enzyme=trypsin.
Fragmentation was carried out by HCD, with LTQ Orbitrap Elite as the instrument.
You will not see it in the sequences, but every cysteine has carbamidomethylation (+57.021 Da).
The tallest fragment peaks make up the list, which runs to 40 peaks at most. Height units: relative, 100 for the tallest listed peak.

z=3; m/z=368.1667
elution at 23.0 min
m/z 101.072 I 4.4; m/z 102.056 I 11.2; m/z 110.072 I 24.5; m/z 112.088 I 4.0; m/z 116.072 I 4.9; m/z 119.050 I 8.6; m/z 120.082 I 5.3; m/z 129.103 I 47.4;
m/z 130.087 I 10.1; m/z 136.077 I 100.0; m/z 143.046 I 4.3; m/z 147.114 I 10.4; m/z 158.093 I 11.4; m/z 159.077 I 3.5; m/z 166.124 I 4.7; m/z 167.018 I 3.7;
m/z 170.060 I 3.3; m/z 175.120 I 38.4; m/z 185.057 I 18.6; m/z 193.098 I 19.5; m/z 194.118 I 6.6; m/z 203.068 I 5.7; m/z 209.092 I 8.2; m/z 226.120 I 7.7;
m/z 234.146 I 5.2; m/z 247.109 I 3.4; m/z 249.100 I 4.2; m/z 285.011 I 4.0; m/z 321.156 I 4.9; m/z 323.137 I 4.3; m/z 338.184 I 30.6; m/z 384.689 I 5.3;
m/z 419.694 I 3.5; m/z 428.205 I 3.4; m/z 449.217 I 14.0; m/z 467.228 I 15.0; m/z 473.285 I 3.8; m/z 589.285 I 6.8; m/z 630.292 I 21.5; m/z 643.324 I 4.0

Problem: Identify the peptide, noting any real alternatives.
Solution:
  DDNKYEYR (near certain)

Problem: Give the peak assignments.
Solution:
Imm-E	102.06
Imm-R-NH3	112.09
Imm-Y	136.08
y1-NH3	158.09
y1	175.12
a2	203.07
y2-NH3	321.16
y2	338.18
y6-NH3++	428.21
y3-H2O	449.22
y3	467.23
y4	630.29

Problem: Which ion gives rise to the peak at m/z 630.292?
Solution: That peak, m/z 630.292, is y4: the last 4 residues (YEYR), charge 1+.

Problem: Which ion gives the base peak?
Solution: Peak m/z 136.077 -> Imm-Y: the immonium ion of tyrosine.

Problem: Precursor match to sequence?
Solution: We calculate m/z 368.1648, so the error is +5.0 ppm.

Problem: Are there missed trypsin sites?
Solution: Cleavage was missed after K4, for a total of 1.